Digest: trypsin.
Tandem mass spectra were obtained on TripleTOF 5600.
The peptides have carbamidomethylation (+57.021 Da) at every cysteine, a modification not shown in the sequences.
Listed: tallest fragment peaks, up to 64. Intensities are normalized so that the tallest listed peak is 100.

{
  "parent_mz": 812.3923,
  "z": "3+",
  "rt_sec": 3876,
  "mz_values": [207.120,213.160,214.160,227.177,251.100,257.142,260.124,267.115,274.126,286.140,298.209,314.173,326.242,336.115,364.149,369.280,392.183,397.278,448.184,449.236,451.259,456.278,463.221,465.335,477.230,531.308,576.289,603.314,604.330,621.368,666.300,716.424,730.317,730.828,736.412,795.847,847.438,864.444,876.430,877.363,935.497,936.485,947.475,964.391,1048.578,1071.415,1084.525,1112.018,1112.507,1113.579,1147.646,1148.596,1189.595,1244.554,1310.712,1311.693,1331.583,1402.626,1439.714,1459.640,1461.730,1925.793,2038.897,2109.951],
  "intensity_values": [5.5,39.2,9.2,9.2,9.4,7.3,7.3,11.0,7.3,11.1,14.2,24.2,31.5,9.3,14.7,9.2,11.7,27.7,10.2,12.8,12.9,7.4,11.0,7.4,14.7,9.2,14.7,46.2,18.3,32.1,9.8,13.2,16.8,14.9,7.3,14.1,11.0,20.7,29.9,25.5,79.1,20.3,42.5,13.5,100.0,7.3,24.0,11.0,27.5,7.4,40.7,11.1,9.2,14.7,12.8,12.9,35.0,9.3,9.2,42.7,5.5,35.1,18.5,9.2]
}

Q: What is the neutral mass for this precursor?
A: 2434.155 Da, which is the difference m/z − 1.00728 multiplied by 3.

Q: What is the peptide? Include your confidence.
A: VILALGDYMGASCHACIGGTNVR
Posterior probability: 99%

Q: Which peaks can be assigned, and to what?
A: y6 = 603.314, y8 = 876.430, y9 = 947.475, y10 = 1084.525, y11 = 1244.554, y12 = 1331.583, y12^2 = 666.300, y13 = 1402.626, y14 = 1459.640, y14^2 = 730.317, y15^2 = 795.847, y16^2 = 877.363, y18 = 1925.793, y19 = 2038.897, y20 = 2109.951, y21^2 = 1112.018, b2 = 213.160, b3 = 326.242, b4 = 397.278, internal-LGD = 286.140, internal-ILA = 298.209, internal-GDY = 336.115

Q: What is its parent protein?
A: RNA helicase (LOC110500376, A0A8C7NTU3), residues 144 to 166; number of other genes with the same peptide: 6.

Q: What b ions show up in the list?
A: b2, b3 and b4.

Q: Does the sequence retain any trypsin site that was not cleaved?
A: Missed cleavages: none.